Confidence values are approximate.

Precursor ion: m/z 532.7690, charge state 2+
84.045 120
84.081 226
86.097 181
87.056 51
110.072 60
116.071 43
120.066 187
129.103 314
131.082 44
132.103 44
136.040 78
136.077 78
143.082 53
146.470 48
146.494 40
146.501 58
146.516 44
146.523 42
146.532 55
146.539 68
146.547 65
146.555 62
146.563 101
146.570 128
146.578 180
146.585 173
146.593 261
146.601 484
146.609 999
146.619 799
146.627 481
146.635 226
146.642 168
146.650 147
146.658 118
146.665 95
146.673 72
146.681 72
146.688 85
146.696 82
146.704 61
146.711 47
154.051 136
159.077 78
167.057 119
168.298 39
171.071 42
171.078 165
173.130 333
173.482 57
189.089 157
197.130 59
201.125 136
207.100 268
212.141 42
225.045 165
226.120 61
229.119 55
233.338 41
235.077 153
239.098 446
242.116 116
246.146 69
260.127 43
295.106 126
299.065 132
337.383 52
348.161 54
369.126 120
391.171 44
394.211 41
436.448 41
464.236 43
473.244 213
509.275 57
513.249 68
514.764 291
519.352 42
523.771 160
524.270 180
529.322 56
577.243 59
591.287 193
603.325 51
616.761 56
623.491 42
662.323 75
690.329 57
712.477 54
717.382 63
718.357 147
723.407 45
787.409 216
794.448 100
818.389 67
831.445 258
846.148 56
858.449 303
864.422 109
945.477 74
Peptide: SLM(+15.99)KDPVAST
Est. probability: 99%
Calculated mass: 1063.5220 Da | Error: +1.4 ppm | Share of listed intensity explained: 25% | Backbone bonds with an ion: 6 of 9 | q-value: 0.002 | Source protein: Phospholipid transfer protein (PLTP, P55058) | Residues whose order the peaks leave open: S1-L2, K4-D5, P6-V7
Assigned peaks:
mz,ion
84.081,imm K-NH3
86.097,imm L/I
120.066,y1
173.130,a2
189.089,y2-H2O
201.125,b2
207.100,y2
260.127,y3-H2O
348.161,b3
391.171,int M(+15.99)KD
394.211,b7^2
464.236,b9-H2O^2
473.244,b9^2
523.771,precursor-H2O^2
524.270,precursor-H2O^2 13C
591.287,b5
717.382,y7
723.407,b7-CH4SO
787.409,b7
794.448,b8-CH4SO
858.449,b8
864.422,y8
945.477,b9

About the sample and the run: The sample comes from Homo sapiens. Experimental condition: run type: fraction series; strain: SK-N-MC expressing HLA-A*02:01; material: cells; health: Ewing sarcoma; treatment: interferon gamma; dose: 100 IU/mL; time: 24 h; extract: HLA class I peptides (bb7.2 immunoprecipitation); fraction: 4. Which protease was used? None; the peptides were measured undigested. Fragmentation was carried out by HCD, with Orbitrap Fusion as the instrument.